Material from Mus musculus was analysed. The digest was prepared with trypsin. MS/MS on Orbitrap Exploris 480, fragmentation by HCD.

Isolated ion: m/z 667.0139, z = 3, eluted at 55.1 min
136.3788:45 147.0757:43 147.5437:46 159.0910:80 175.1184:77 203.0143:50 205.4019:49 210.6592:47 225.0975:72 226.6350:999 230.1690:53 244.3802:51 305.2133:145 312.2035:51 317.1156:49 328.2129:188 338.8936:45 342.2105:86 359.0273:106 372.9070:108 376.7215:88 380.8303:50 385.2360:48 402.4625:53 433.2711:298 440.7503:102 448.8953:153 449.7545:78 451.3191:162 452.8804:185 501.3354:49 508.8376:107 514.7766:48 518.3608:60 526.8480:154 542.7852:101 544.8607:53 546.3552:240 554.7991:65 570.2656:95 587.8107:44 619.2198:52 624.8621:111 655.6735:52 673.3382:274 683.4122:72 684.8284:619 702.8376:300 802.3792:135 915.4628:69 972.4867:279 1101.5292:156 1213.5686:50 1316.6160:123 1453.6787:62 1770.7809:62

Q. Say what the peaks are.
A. [(159.09, "imm. W"), (175.12, "y1"), (305.21, "intact tag"), (342.21, "b3(2+)"), (376.72, "b4-H2O(2+)"), (433.27, "b1"), (440.75, "b5-H2O(2+)"), (449.75, "b5(2+)"), (518.36, "a2"), (542.79, "b7(2+)"), (546.36, "b2"), (673.34, "y5"), (683.41, "b3"), (802.38, "y6"), (915.46, "y7"), (972.49, "y8"), (1101.53, "y9"), (1316.62, "y11"), (1453.68, "y12")]

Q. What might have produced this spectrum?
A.
1. [TMTpro]-QLHSQEGIEPSWQR [99%]

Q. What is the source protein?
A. Ubiquitin domain-containing protein 1 (Ubtd1, Q91WB7), residues 177 to 190.

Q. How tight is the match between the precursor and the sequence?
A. The calculated m/z is 667.0154, so the error is -2.3 ppm.

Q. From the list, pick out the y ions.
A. y1, y5, y6, y7, y8, y9, y11 and y12.

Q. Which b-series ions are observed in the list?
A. b1, b2, b3, b5 and b7.